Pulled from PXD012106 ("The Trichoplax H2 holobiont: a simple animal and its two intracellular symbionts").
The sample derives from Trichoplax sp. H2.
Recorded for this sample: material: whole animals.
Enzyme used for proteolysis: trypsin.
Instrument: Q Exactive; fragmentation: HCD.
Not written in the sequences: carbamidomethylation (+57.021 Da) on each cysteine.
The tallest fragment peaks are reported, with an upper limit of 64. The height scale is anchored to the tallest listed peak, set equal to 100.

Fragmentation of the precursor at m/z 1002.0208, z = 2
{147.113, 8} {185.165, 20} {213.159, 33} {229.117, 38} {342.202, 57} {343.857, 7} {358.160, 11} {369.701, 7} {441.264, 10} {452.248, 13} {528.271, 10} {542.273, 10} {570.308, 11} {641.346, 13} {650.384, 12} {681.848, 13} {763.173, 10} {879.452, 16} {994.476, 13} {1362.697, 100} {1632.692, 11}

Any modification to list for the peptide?
Modifications to report: none.

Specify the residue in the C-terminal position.
Lysine (K)

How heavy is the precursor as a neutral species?
Result 2002.027 Da; calc: (m/z − 1.00728) × 2.

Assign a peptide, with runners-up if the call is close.
IVEVEAPGTLDGGDVVFTGK 99%

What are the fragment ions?
* 147.113 = y1
* 185.165 = a2
* 213.159 = b2
* 229.117 = internal VE
* 342.202 = b3
* 358.160 = internal EVE
* 441.264 = b4
* 452.248 = y4
* 570.308 = b5
* 641.346 = b6
* 650.384 = y6
* 681.848 = y14^2
* 879.452 = y9
* 994.476 = y10
* 1362.697 = y14

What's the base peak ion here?
It is y14 at m/z 1362.697: the last 14 residues (PGTLDGGDVVFTGK), charge 1+.

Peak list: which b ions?
b2, b3, b4, b5 and b6.